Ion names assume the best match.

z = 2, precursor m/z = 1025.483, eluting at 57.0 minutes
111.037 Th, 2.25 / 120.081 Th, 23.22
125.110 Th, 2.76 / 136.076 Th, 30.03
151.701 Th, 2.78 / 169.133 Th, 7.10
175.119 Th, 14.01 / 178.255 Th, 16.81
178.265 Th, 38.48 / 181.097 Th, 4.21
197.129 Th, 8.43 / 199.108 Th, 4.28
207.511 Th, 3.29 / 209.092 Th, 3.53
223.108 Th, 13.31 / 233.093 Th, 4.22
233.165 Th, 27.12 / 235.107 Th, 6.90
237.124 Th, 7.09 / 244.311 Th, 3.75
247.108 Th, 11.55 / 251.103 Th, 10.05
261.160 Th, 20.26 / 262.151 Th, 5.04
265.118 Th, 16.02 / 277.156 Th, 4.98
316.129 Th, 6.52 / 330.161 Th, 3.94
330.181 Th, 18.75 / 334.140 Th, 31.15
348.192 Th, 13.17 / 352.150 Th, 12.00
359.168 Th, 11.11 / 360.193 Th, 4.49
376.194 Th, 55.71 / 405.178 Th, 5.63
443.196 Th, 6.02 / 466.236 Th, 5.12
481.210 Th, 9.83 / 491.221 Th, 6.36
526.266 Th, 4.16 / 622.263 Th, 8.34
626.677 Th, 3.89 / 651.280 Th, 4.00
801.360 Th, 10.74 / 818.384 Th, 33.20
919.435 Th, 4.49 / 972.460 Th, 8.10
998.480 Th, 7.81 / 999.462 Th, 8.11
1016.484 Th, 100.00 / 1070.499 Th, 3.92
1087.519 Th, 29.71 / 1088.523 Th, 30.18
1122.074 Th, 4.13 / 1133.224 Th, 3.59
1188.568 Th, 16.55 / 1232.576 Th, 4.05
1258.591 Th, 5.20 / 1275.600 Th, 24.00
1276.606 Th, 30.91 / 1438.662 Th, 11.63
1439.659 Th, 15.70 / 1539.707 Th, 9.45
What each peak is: imm F = 120.081 | imm Y = 136.076 | PV-CO internal = 169.133 | y1 = 175.119 | PT-H2O internal = 181.097 | PV internal = 197.129 | PT internal = 199.108 | SY-CO internal = 223.108 | SY-H2O internal = 233.093 | a2 = 233.165 | FS internal = 235.107 | YT-CO internal = 237.124 | YT-H2O internal = 247.108 | SY internal = 251.103 | b2 = 261.160 | y2 = 262.151 | YT internal = 265.118 | b3-H2O = 330.181 | SYT-H2O internal = 334.140 | b3 = 348.192 | SYT internal = 352.150 | y3-NH3 = 359.168 | y3 = 376.194 | PVMD internal = 443.196 | y4 = 491.221 | PTPVM internal = 526.266 | y5 = 622.263 | y7-NH3 = 801.360 | y7 = 818.384 | y8 = 919.435 | y9-H2O = 998.480 | y9-NH3 = 999.462 | y9 = 1016.484 | y10-NH3 = 1070.499 | y10 = 1087.519 | y10 isotope = 1088.523 | y11 = 1188.568 | b11 = 1232.576 | y12 = 1275.600 | y12 isotope = 1276.606 | y13 = 1438.662 | y13 isotope = 1439.659 | y14 = 1539.707
First choice: LFSYTYSTAPTPVMDNSR
Probability: 0.99
Alternatives: nothing close
Molecular formula: C91H136N22O30S | Calculated monoisotopic mass: 2048.9513 Da | Share of listed intensity explained: 83% | Bond coverage: 15 of 17 | Protein: [Pyruvate dehydrogenase (acetyl-transferring)] kinase isozyme 4, mitochondrial (Pdk4, O70571) | Residues: 306-323 | Precursor neutral mass: 2048.951 Da

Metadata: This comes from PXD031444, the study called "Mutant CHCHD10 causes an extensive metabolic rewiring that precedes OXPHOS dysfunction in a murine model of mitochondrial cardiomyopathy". Derived from Mus musculus. Recorded for this sample: material: heart. The proteins underwent trypsin digestion. Setup: Orbitrap Fusion Lumos, HCD.